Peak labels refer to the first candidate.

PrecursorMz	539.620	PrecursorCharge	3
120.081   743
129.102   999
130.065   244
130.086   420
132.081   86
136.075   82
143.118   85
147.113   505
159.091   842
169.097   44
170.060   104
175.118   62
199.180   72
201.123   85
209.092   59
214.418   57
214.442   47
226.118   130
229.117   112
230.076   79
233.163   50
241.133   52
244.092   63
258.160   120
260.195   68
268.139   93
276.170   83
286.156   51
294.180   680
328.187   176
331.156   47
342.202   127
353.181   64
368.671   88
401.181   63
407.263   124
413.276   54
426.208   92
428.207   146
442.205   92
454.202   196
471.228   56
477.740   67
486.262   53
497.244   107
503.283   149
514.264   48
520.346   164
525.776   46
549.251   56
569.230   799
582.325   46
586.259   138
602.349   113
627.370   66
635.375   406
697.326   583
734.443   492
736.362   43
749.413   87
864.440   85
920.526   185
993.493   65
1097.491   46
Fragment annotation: 147.113 (y1), 294.180 (y2), 407.263 (y3), 520.346 (y4), 635.375 (y5), 734.443 (y6), 920.526 (y7), 582.325 (y9++), 268.139 (b2), 454.202 (b4), 569.230 (b5), 697.326 (b6), 442.205 (b7++), 1097.491 (b9), 549.251 (b9++), 129.102 (y1-H2O), 130.086 (y1-NH3), 276.170 (y2-H2O), 426.208 (a4), 201.123 (DL-CO internal), 229.117 (DL internal), 258.160 (WV-CO internal), 286.156 (WV internal), 328.187 (VDL internal), 342.202 (DLI internal), 401.181 (WVD internal), 514.264 (WVDL internal), 120.081 (immonium F), 159.091 (immonium W)
Best match: (pyro)-QRGEDKWVDLIFK [0.99]
Mods: cyclisation to pyroglutamate on the N-terminus
Matched intensity: 75%
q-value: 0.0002
Protein match: Elongation factor Tu, chloroplastic (tufA, A0A891ZN32)

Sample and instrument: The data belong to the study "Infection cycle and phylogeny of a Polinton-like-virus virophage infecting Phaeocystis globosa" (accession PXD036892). Conditions of this sample: method: Q Exactive HF. The peptides result from digestion with trypsin. For these spectra the fragmentation method was HCD.